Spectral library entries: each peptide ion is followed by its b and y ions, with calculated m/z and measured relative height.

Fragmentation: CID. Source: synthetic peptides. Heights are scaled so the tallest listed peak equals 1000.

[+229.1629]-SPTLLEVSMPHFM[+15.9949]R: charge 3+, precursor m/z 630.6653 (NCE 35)
[235.115, 30] y3 2+ / [303.644, 60] y4 2+ / [317.202, 50] b1 / [322.154, 30] y2 / [352.171, 250] y5 2+
[414.255, 70] b2 / [417.691, 60] y6 2+ / [461.207, 110] y7 2+ / [469.223, 80] y3 / [510.741, 190] y8 2+
[515.303, 130] b3 / [575.263, 120] y9 2+ / [606.282, 160] y4 / [688.347, 60] y11 2+ / [703.334, 1000] y5
[711.387, 110] b11 2+ / [738.871, 10] y12 2+ / [741.471, 340] b5 / [784.921, 460] b12 2+ / [787.397, 190] y13 2+
[834.375, 150] y6 / [858.439, 150] b13 2+ / [870.513, 420] b6 / [921.407, 290] y7 / [969.582, 60] b7
[1020.475, 70] y8 / [1056.614, 70] b8 / [1149.518, 30] y9 / [1187.654, 50] b9

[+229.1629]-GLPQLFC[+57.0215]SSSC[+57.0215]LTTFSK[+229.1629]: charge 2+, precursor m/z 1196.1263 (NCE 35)
[376.276, 130] y1 / [400.276, 480] b2 / [463.308, 300] y2 / [497.328, 30] b3 / [610.376, 300] y3
[625.387, 410] b4 / [711.424, 340] y4 / [738.471, 490] b5 / [812.472, 390] y5 / [883.936, 30] y13 2+
[885.540, 430] b6 / [925.556, 210] y6 / [947.966, 10] y14 2+ / [996.492, 440] y15 2+ / [1045.570, 260] b7
[1053.034, 60] y16 2+ / [1085.586, 220] y7 / [1132.602, 200] b8 / [1172.618, 280] y8 / [1219.634, 100] b9
[1259.650, 260] y9 / [1306.666, 90] b10 / [1346.682, 450] y10 / [1466.697, 130] b11 / [1506.713, 690] y11
[1579.781, 200] b12 / [1653.781, 680] y12 / [1680.829, 200] b13 / [1766.865, 290] y13 / [1781.876, 100] b14
[1894.924, 30] y14 / [1928.945, 110] b15 / [1991.977, 1000] y15

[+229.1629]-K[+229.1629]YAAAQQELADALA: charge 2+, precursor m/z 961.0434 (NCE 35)
[610.364, 50] b7 2+ / [674.885, 170] b8 2+ / [731.427, 150] b9 2+ / [821.529, 10] b3 / [824.459, 1000] b11 2+
[892.566, 40] b4 / [916.520, 500] b13 2+ / [963.603, 10] b5 / [1091.661, 30] b6 / [1219.720, 20] b7
[1348.763, 20] b8 / [1461.847, 10] b9

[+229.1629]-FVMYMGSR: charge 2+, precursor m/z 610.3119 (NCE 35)
[175.119, 60] y1 / [262.151, 20] y2 / [319.172, 50] y3 / [372.662, 10] y6 2+ / [377.239, 650] b1
[450.213, 110] y4 / [476.307, 890] b2 / [613.276, 80] y5 / [744.317, 640] y6 / [770.411, 1000] b4
[843.385, 890] y7 / [901.451, 570] b5 / [958.473, 370] b6 / [1045.505, 340] b7